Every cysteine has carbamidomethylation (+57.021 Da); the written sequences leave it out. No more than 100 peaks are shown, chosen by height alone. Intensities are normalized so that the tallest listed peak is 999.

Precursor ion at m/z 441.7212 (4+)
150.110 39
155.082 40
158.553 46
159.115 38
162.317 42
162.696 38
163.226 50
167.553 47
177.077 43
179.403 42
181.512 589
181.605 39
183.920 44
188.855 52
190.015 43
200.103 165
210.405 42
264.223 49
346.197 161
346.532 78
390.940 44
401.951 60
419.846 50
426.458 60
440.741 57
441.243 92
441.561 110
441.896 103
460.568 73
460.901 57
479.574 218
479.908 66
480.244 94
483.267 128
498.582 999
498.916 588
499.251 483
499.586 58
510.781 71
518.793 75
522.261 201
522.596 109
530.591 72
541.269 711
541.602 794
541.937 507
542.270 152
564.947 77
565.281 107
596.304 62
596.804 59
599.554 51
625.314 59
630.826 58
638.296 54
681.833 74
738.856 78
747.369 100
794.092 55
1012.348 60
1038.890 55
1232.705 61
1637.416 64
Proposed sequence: AAGAGGGGGGDRPGSRPGGPR - 90%
Chemical formula: C69H114N30O25; Theoretical neutral mass: 1762.8571 Da; Matched intensity: 73%; Bond coverage: 9 of 20; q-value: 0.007; Residues whose order the peaks leave open: G7-D11, R12-R16, P17-P20
Ions assigned:
| m/z | ion |
|---|---|
| 498.58 | y17^3 |
| 541.60 | y19^3+i |
| 541.27 | y19^3 |
| 498.92 | y17^3+i |
| 541.94 | y19^3+2i |
| 499.25 | y17^3+2i |
| 479.57 | y16^3 |
| 522.26 | y18^3 |
| 200.10 | b3 |
| 346.20 | y10^3 |
| 542.27 | y19^3+3i |
| 483.27 | y5 |
| 522.60 | y18^3+i |
| 565.28 | y20^3+i |
| 747.37 | y17^2 |
| 480.24 | y16^3+2i |
| 738.86 | y17-17^2 |
| 346.53 | y10^3+i |
| 564.95 | y20^3 |
| 518.79 | y10^2 |
| 681.83 | y15-17^2 |
| 460.57 | y15^3 |
| 530.59 | b20^3 |
| 479.91 | y16^3+i |
| 596.30 | y12-17^2 |
| 596.80 | y12-17^2+i |
| 499.59 | y17^3+3i |
| 460.90 | y15^3+i |
| 155.08 | int(PG) |

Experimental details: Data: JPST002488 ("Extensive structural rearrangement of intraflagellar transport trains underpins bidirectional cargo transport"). In terms of species, the sample is from Chlamydomonas reinhardtii. Deciliated cilia cross-linked in situ with 1 mM DSSO, acetone precipitated, reduced, alkylated, digested with trypsin/LysC, C18 desalted, fractionated by Superdex 30 size exclusion chromatography; Orbitrap Eclipse LC-MS with FAIMS at several compensation voltages. Conditions of this sample: strain: CC-4422 (dhc1b-3, mt+); genotype: dhc1b-3 temperature-sensitive dynein-2 heavy chain mutant; material: cilia; treatment: 34 °C for 10 hours, in situ DSSO cross-linking; medium: Tris-acetate-phosphate (TAP); extract: DSSO cross-linked peptides, size exclusion chromatography fraction; fraction: SEC B12. Proteolytic enzyme: trypsin. What were the spectra measured on? Orbitrap Eclipse.